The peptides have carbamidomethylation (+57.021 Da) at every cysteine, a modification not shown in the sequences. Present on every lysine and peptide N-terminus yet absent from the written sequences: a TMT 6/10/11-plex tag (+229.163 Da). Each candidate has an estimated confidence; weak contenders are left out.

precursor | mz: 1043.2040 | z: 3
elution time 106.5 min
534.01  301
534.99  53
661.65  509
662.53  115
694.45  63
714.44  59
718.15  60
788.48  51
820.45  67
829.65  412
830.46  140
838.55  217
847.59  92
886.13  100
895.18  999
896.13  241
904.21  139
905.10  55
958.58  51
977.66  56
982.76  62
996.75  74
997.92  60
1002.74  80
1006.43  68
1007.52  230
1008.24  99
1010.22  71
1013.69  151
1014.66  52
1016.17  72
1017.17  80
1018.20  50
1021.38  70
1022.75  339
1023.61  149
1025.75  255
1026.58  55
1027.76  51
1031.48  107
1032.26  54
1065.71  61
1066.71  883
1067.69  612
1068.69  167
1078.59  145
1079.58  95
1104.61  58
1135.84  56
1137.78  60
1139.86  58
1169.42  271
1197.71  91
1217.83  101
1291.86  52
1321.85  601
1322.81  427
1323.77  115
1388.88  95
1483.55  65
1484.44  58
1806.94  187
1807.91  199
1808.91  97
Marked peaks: 1066.71 y9, 534.01 y9(2+), 1137.78 y10 +A, 1321.85 y12 +PS, 661.65 y12(2+), 718.15 y13(2+) +L, 1025.75 y20(2+), 1104.61 y22(2+) +GT, 1169.42 y23(2+) +E, 1217.83 y24(2+) +P, 694.45 b3 +WDY, 977.66 b6 +PEG, 1078.59 b7 +T, 847.59 b14(2+), 1806.94 b15 +L, 904.21 b15(2+), 1031.48 b18(2+) +PSA, 1291.86 b24(2+), 838.55 b14-H2O(2+), 895.18 b15-H2O(2+), 1022.75 b18-H2O(2+), 1067.69 y9 13C, 1079.58 b7 13C, 1322.81 y12 13C, 1807.91 b15 13C
Putative peptide: WDYPEGTPN[Deamidated]GGSTTLPSAPPPASAGLK
ID confidence: 80%
Close rivals: none found

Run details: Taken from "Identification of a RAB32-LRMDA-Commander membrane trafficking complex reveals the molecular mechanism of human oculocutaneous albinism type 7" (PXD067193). Species: Homo sapiens. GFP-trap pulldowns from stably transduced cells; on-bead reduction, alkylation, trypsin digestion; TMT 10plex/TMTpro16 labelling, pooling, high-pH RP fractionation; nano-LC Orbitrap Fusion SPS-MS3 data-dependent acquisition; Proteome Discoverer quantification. Sample conditions: material: GFP-trap pulldown from cultured cells; treatment: GFP-trap pull-down; method: TMT 10plex, high-pH fractionated, SPS-MS3, Proteome Discoverer result file. Proteolysis was carried out with trypsin. Ions fragmented via CID. MS2 resolution: low (0.5 m/z tolerance).